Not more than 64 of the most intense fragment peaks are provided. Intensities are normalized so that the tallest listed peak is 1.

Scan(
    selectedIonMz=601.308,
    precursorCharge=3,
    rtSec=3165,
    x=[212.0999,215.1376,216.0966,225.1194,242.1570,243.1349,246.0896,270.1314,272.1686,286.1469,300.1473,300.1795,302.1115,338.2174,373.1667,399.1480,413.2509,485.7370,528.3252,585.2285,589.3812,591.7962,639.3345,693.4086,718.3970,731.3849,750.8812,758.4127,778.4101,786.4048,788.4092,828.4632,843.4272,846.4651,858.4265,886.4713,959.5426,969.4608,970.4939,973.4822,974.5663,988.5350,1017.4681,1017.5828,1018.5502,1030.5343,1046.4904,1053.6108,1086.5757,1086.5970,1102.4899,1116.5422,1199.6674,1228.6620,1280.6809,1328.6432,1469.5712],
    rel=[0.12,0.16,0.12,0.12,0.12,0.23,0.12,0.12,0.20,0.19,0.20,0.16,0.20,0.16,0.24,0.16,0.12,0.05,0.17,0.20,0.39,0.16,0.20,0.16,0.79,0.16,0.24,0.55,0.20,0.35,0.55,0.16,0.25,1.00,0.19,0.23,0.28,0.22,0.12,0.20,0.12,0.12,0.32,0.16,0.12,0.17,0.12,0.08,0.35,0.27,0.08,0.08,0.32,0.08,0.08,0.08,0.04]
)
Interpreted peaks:
528.3252  y4
758.4127  y6 +TE
886.4713  y7 +Q
1086.5970  y9 +LS
1199.6674  y10 +L
750.8812  y12++ +DW
786.4048  y13++ +A
399.1480  b4-H2O
585.2285  b5-H2O
413.2509  int. WLL
Top hit: ETADWLLSQTEQRPK
Reliability: 0.99
Modifications: none; Formula: C78H124N22O27; Monoisotopic mass: 1800.9006 Da; Share of listed intensity explained: 22%; Bond coverage: 7 of 14; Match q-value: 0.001; Protein: Purine nucleoside phosphorylase (pnp6, A0A8K9UQY5); Position in protein: 24-38; Organism: Oncorhynchus mykiss

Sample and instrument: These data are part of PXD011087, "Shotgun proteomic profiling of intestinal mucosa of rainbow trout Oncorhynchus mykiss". Sample organism: Oncorhynchus mykiss. Conditions of this sample: material: posterior intestinal mucosa; treatment: Yersinia ruckeri biotype 2 (A7959-11) bath exposure; time: 3 days post exposure; extract: FASP tryptic digest. Enzymatic digestion was performed using trypsin. Tandem mass spectra were obtained on TripleTOF 5600.